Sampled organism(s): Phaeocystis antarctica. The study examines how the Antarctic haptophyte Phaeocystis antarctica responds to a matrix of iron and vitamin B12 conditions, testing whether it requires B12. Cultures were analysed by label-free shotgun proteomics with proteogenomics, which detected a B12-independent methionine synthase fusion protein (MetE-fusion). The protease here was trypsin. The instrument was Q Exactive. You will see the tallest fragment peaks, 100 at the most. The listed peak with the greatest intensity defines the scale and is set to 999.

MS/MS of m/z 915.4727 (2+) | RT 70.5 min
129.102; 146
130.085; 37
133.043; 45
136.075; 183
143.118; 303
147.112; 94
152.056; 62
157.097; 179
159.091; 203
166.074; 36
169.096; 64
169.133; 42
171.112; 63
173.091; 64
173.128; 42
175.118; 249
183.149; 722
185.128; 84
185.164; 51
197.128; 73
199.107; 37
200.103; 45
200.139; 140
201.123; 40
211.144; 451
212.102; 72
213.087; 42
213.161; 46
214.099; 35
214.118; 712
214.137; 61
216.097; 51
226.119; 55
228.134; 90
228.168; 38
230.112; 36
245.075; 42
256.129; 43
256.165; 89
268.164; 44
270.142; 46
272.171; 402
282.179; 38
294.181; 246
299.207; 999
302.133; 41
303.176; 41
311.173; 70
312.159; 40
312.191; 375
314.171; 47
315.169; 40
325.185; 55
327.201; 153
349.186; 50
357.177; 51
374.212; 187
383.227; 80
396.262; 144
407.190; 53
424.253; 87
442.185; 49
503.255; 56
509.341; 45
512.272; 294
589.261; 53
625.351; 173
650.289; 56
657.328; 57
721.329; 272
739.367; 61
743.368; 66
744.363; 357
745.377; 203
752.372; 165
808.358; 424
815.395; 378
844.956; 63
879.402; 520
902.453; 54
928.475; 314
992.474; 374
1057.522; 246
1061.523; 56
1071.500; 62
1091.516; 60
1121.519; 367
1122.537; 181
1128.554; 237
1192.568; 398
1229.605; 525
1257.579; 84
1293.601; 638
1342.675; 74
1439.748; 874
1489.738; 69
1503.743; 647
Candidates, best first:
- VGGIPITAELASAM(ox)EAQR (confidence 0.99)
Modifications: oxidation on M14
Elemental formula: C77H132N22O27S
Error: -2.4 ppm
Cleavages seen: 16 of 17
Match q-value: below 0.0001
Protein: Lactate/malate dehydrogenase C-terminal domain-containing protein (PANT1444_LOCUS18925, A0A7S0NDM3)
Position in protein: 322-339
Precursor neutral mass: 1828.931 Da
Order not shown by the fragments: V1-G2
Annotated peaks: a2 129.102 | b2 157.097 | y1 175.118 | internal ASA-H2O 212.102 | b3 214.118 | internal GGI 228.134 | internal ASA 230.112 | internal GIP 268.164 | internal PIT-H2O 294.181 | a4 299.207 | internal TAE 302.133 | y2 303.176 | internal PIT 312.191 | internal AEL 314.171 | internal GGIP 325.185 | b4 327.201 | y3 374.212 | internal PITA 383.227 | b5 424.253 | y4 503.255 | internal PITAE 512.272 | internal PITAEL 625.351 | y5 650.289 | y6-CH4SO 657.328 | y6 721.329 | y14-H2O++ 743.368 | y7-CH4SO 744.363 | y14++ 752.372 | y7 808.358 | y8-CH4SO 815.395 | y8 879.402 | y9-CH4SO 928.475 | y9 992.474 | y10-CH4SO 1057.522 | y10 1121.519 | y11-CH4SO 1128.554 | y11 1192.568 | y12-CH4SO 1229.605 | y12 1293.601 | y14-CH4SO 1439.748 | y14 1503.743